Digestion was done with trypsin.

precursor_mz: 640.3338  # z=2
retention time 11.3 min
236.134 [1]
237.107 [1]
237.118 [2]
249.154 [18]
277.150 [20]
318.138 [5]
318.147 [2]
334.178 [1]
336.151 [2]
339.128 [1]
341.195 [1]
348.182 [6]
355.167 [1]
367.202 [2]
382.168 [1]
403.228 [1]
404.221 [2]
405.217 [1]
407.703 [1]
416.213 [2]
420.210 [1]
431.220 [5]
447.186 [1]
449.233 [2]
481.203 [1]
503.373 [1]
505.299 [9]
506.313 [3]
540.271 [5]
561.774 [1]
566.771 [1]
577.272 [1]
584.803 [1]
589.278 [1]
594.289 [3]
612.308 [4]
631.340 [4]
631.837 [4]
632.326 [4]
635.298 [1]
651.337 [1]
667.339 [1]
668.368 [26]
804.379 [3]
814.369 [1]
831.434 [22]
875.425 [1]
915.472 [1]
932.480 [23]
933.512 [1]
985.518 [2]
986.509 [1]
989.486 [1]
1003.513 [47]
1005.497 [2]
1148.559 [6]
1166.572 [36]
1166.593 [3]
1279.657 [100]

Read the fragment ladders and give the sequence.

Precursor: m/z 640.3338; charge: 2+; neutral mass: 1278.653 Da.

From a start of water plus a proton (19.018), the y ions read from the C-terminal end:
y(n) 505.299: +486.281 = residues not identified by this step
y(n) 668.368: +163.069 = Y
y(n) 831.434: +163.066 = Y
y(n) 932.480: +101.046 = T
y(n) 1003.513: +71.033 = A
y(n) 1166.593: +163.080 = Y
Going from the last y ion to the whole peptide (MH+): 113.07 = L/I

b series, reading in from the N-terminus, initial value a proton (1.007):
b2 277.150: +276.143 = a gap that could be L/I + Y
b3 348.182: +71.032 = A
b4 449.233: +101.051 = T
b5 612.308: +163.075 = Y

Result: LYATYY[486.281], incomplete where a mass is shown. I and L are not distinguished.

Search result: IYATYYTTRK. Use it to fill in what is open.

The gap of 486.281 is TTRK, calculated 486.291.
Whole peptide: calculated 1278.661 Da, measured 1278.653.

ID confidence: 0.99
Annotation: {"505.299": "y4+", "668.368": "y5+", "831.434": "y6+", "416.213": "y6++", "932.480": "y7+", "1003.513": "y8+", "1166.593": "y9+", "277.150": "b2+", "348.182": "b3+", "449.233": "b4+", "612.308": "b5+", "651.337": "y5-NH3+", "407.703": "y6-NH3++", "915.472": "y7-NH3+", "985.518": "y8-H2O+", "986.509": "y8-NH3+", "1148.559": "y9-H2O+", "431.220": "b4-H2O+", "594.289": "b5-H2O+", "249.154": "a2+", "631.340": "p-H2O++", "631.837": "p-NH3++", "1279.657": "p+", "336.151": "int YAT"}